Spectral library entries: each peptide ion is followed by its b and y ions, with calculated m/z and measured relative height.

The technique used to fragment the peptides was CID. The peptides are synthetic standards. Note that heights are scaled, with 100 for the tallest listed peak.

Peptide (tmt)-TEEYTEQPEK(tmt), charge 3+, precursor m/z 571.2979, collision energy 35
253.163 / 2 y2++
301.689 / 28 y3++
331.218 / 2 b1
365.718 / 14 y4++
376.276 / 21 y1
430.240 / 4 y5++
460.260 / 7 b2
480.764 / 5 y6++
505.318 / 13 y2
562.295 / 85 y7++
602.371 / 100 y3
626.817 / 2 y8++
691.338 / 2 y9++
730.430 / 33 y4
752.366 / 9 b4
853.414 / 5 b5
859.472 / 3 y5
982.457 / 17 b6
1110.515 / 10 b7

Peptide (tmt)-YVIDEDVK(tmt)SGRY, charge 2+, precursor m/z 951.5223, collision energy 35
393.234 / 26 b1
395.204 / 2 y3
469.785 / 4 y6++
482.236 / 5 y4
492.302 / 30 b2
527.298 / 2 y7++
591.819 / 19 y8++
605.386 / 16 b3
649.333 / 3 y9++
705.875 / 2 y10++
710.908 / 3 b8++
720.413 / 100 b4
754.424 / 3 b9++
755.409 / 5 y11++
782.935 / 3 b10++
839.494 / 25 y5
849.456 / 17 b5
860.985 / 59 b11++
938.562 / 76 y6
964.482 / 72 b6
1053.589 / 19 y7
1063.551 / 6 b7
1182.632 / 69 y8
1297.659 / 19 y9
1410.743 / 19 y10
1420.809 / 5 b8
1507.841 / 1 b9
1509.811 / 14 y11
1564.862 / 2 b10

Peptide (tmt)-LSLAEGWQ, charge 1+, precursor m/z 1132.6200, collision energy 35
343.254 / 5 b1
430.286 / 10 b2
543.370 / 24 b3
590.257 / 1 y5
614.407 / 34 b4
703.341 / 1 y6
743.450 / 68 b5
790.373 / 3 y7
800.472 / 63 b6
986.551 / 100 b7

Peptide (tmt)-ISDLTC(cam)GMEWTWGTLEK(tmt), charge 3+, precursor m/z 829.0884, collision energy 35
343.254 / 3 b1
376.276 / 48 y1
481.779 / 3 y6++
505.318 / 100 y2
532.303 / 3 y7++
545.313 / 3 b3
618.402 / 25 y3
625.343 / 5 y8++
658.397 / 10 b4
689.864 / 3 y9++
719.450 / 18 y4
755.384 / 2 y10++
759.445 / 15 b5
776.472 / 46 y5
863.910 / 2 y12++
919.476 / 10 b6
962.551 / 15 y6
970.976 / 2 y14++
976.497 / 3 b7
1063.599 / 5 y7
1107.538 / 11 b8
1236.580 / 23 b9
1422.660 / 10 b10
1523.707 / 7 b11
1709.786 / 2 b12

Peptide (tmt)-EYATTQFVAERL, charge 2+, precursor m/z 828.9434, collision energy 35
288.203 / 11 y2
359.213 / 38 b1
488.283 / 12 y4
522.276 / 32 b2
568.309 / 2 y10++
587.351 / 9 y5
593.313 / 26 b3
649.841 / 2 y11++
694.361 / 20 b4
734.420 / 17 y6
763.396 / 100 b11++
795.409 / 15 b5
862.478 / 11 y7
923.467 / 38 b6
963.526 / 23 y8
1064.573 / 36 y9
1070.536 / 38 b7
1135.611 / 39 y10
1169.604 / 38 b8
1240.641 / 15 b9
1298.674 / 55 y11
1369.684 / 18 b10

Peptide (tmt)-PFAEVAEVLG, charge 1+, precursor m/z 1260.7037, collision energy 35
474.291 / 4 b2
545.328 / 5 b3
587.340 / 1 y6
674.371 / 16 b4
773.440 / 37 b5
844.477 / 23 b6
973.519 / 68 b7
1072.588 / 100 b8
1185.672 / 67 b9

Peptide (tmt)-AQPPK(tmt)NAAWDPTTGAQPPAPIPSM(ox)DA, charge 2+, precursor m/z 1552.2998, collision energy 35
536.202 / 13 y5
746.339 / 11 y7
817.376 / 4 y8
914.429 / 4 y9
947.515 / 46 b14++
980.629 / 4 b5
983.033 / 2 b15++
1011.482 / 100 y10
1047.063 / 6 b16++
1094.672 / 5 b6
1095.589 / 5 b17++
1139.540 / 4 y11
1144.115 / 1 b18++
1165.709 / 6 b7
1179.634 / 12 b19++
1210.577 / 2 y12
1236.746 / 8 b8
1267.599 / 4 y13
1338.171 / 1 y24++
1368.646 / 4 y14
1402.200 / 1 y25++
1422.826 / 15 b9
1469.694 / 1 y15
1537.853 / 43 b10
1566.747 / 12 y16
1681.774 / 5 y17
1735.953 / 4 b12
1837.001 / 5 b13
1867.853 / 3 y18
1894.022 / 3 b14
1938.890 / 2 y19
1965.059 / 14 b15

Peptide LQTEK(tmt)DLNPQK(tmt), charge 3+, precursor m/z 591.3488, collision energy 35
242.150 / 4 b2
301.197 / 50 y3++
343.198 / 2 b3
358.219 / 13 y4++
376.276 / 20 y1
414.761 / 1 y5++
415.253 / 2 b5++
472.240 / 3 b4
504.334 / 13 y2
529.308 / 17 b7++
601.387 / 100 y3
634.856 / 2 b9++
650.903 / 4 y7++
698.885 / 4 b10++
715.430 / 39 y4
765.948 / 21 y9++
828.514 / 3 y5
829.498 / 3 b5
943.541 / 1 y6
944.525 / 6 b6
1057.609 / 6 b7
1171.652 / 11 b8

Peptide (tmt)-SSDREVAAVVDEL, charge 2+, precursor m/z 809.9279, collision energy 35
487.759 / 13 b7++
519.261 / 47 b3
523.277 / 53 b8++
572.812 / 100 b9++
574.308 / 40 y5
608.314 / 13 y11++
622.346 / 73 b10++
675.362 / 7 b4
903.473 / 7 b6
1045.548 / 13 b8
1100.595 / 13 y10
1144.616 / 13 b9

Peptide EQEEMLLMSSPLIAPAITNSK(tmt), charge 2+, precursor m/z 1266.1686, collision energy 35
577.351 / 1 y3
678.398 / 6 y4
791.482 / 2 y5
873.402 / 1 b7
959.572 / 71 y7
1004.443 / 1 b8
1030.609 / 100 y8
1143.693 / 32 y9
1353.830 / 34 y11
1440.862 / 9 y12
1501.728 / 2 b13
1527.894 / 9 y13
1658.935 / 4 y14
1772.019 / 1 y15

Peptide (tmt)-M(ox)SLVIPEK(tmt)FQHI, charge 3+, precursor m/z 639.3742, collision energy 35
269.161 / 14 y2
451.276 / 8 y5++
544.288 / 5 y4
564.324 / 41 y7++
577.322 / 5 b3
620.866 / 8 y8++
676.390 / 30 b4
686.917 / 16 b8++
726.942 / 5 y10++
760.452 / 22 b9++
789.474 / 32 b5
824.481 / 100 b10++
893.010 / 5 b11++
1015.570 / 3 b7
1127.641 / 16 y7